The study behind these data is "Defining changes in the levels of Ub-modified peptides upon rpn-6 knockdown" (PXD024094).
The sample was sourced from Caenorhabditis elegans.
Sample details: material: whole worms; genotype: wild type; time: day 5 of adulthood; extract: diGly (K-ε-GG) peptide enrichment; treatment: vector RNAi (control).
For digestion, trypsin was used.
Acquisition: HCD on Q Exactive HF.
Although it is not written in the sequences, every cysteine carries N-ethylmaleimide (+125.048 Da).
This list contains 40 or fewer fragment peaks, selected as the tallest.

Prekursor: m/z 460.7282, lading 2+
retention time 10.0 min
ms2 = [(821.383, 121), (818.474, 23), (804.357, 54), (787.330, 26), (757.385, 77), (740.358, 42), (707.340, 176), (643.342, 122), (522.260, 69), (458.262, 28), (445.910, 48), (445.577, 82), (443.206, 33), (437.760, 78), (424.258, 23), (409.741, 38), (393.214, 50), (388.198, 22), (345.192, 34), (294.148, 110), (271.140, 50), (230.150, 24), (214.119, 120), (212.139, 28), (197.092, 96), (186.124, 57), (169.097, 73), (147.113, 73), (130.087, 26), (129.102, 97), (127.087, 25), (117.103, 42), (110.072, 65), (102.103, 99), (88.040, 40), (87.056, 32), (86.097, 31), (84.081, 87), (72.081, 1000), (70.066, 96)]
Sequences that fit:
1) VNGQEVM(+15.99)K | 99%
Calculated monoisotopic mass: 919.4433 Da | Mass error: -1.6 ppm | Explained intensity: 72% | Bonds covered: 7 of 7 | Measured neutral mass: 919.442 Da | Peptide ends: one end was not made by the enzyme | Order not shown by the fragments: none
Fragment assignments: 72.081 is imm(V), 84.081 is imm(K-NH3), 87.056 is imm(N), 129.102 is y1-H2O, 130.087 is y1-NH3, 147.113 is y1, 186.124 is a2, 197.092 is b2-NH3, 214.119 is b2, 230.150 is y2-CH4SO, 271.140 is b3, 294.148 is y2, 393.214 is y3, 458.262 is y4-CH4SO, 522.260 is y4, 643.342 is y6-CH4SO, 707.340 is y6, 757.385 is y7-CH4SO, 804.357 is y7-NH3, 821.383 is y7